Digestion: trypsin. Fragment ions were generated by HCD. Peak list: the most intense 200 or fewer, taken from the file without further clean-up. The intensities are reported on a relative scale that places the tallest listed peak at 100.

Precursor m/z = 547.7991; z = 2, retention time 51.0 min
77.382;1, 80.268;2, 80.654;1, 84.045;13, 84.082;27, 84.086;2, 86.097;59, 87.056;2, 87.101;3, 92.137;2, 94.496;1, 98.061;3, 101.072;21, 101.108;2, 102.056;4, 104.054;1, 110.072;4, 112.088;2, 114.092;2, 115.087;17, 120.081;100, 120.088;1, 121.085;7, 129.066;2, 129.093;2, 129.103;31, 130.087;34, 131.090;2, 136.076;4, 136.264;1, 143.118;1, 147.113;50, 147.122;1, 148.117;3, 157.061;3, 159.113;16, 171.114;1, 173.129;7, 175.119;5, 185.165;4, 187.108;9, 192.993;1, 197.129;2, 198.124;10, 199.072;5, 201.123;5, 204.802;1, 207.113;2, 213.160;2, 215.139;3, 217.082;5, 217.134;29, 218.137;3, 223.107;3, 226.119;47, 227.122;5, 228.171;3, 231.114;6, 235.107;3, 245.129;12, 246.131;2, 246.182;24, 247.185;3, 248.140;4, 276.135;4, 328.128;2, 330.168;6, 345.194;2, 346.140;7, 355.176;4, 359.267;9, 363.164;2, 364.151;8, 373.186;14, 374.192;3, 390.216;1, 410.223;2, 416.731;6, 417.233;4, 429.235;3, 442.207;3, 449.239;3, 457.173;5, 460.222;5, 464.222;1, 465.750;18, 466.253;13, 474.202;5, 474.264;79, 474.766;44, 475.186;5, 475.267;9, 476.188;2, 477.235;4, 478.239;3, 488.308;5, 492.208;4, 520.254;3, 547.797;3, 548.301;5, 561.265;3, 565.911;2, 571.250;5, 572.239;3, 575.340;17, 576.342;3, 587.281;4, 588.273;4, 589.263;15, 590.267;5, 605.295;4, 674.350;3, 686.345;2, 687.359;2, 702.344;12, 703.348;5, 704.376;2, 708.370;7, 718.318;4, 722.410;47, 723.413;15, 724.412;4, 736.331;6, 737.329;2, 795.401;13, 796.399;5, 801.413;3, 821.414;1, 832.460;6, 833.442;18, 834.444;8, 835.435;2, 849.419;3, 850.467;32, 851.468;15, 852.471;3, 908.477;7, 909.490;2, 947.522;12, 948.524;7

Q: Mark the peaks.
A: 147.113: y1 +K, 246.182: y2 +V, 359.267: y3 +I, 488.308: y4 +E, 575.340: y5 +S, 722.410: y6 +F, 850.467: y7 +Q, 947.522: y8 +P, 474.264: y8++, 245.129: b2 +FP, 373.186: b3 +Q, 520.254: b4 +F, 736.331: b6 +SE, 849.419: b7 +I, 129.103: y1-H2O, 130.087: y1-NH3, 228.171: y2-H2O, 832.460: y7-H2O, 833.442: y7-NH3, 416.731: y7-H2O++, 465.750: y8-NH3++, 355.176: b3-H2O, 718.318: b6-H2O, 217.134: a2, 345.194: a3, 821.414: a7, 547.797: prec++, 185.165: IV-CO internal, 198.124: PQ-CO internal, 199.072: SE-H2O internal, 207.113: FS-CO internal, 213.160: IV internal, 217.082: SE internal, 226.119: PQ internal, 235.107: FS internal, 248.140: QF-CO internal, 276.135: QF internal, 330.168: SEI internal, 346.140: FSE-H2O internal, 364.151: FSE internal, 429.235: SEIV internal, 460.222: PQFS internal, 477.235: FSEI internal, 492.208: QFSE internal, 589.263: PQFSE internal, 702.344: PQFSEI internal, 84.045: immonium E-H2O, 84.082: immonium K-NH3, 86.097: immonium L/I, 101.072: immonium Q, 101.108: immonium K, 102.056: immonium E, 120.081: immonium F, 87.101: immonium L/I 13C, 121.085: immonium F 13C, 131.090: y1-NH3 13C, 148.117: y1 13C, 218.137: a2 13C, 227.122: PQ internal 13C, 246.131: b2 13C, 247.185: y2 13C, 374.192: b3 13C, 417.233: y7-H2O++ 13C, 466.253: y8-NH3++ 13C, 474.766: y8++ 13C, 475.267: y8++ 13C2, 478.239: FSEI internal 13C, 576.342: y5 13C, 590.267: PQFSE internal 13C, 703.348: PQFSEI internal 13C, 723.413: y6 13C, 724.412: y6 13C2, 737.329: b6 13C, 834.444: y7-NH3 13C, 851.468: y7 13C, 852.471: y7 13C2, 948.524: y8 13C

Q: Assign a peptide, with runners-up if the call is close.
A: {"FPQFSEIVK": "99%"}

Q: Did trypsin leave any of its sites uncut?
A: None present.

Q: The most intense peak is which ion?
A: m/z 120.081 corresponds to immonium F, i.e. the immonium ion of phenylalanine.